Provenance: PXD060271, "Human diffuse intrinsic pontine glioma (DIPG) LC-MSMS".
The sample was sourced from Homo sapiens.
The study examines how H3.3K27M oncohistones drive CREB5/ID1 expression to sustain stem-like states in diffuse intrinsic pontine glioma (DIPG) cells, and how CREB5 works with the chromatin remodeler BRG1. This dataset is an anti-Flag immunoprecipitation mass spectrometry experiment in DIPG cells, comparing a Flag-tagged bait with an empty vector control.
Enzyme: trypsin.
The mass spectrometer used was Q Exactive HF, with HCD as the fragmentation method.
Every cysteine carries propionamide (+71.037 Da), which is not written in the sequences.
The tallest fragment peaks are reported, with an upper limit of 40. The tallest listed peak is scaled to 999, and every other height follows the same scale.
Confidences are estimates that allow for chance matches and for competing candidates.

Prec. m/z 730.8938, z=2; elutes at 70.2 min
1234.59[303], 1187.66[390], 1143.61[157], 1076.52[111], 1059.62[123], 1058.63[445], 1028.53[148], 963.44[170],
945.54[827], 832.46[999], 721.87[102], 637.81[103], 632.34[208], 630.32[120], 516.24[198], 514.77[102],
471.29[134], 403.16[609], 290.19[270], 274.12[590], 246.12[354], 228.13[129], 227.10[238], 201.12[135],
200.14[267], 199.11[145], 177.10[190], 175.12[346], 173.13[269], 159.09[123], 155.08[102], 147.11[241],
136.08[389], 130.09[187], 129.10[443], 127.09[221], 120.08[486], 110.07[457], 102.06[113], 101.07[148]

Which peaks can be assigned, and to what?
175.12 (y(1) +R) | 632.34 (y(5)) | 832.46 (y(7) +TV) | 945.54 (y(8) +I) | 1058.63 (y(9) +I) | 1187.66 (y(10) +E) | 274.12 (b(2) +SW) | 403.16 (b(3) +E) | 516.24 (b(4) +I) | 246.12 (a(2)) | 173.13 (internal TV-CO) | 200.14 (internal AK) | 201.12 (internal TV) | 102.06 (Imm-E) | 159.09 (Imm-W)

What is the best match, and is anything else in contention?
SWEIITVEEAKR (prob. 99%)

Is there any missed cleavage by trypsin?
Missed cleavage count: 1; located after K11.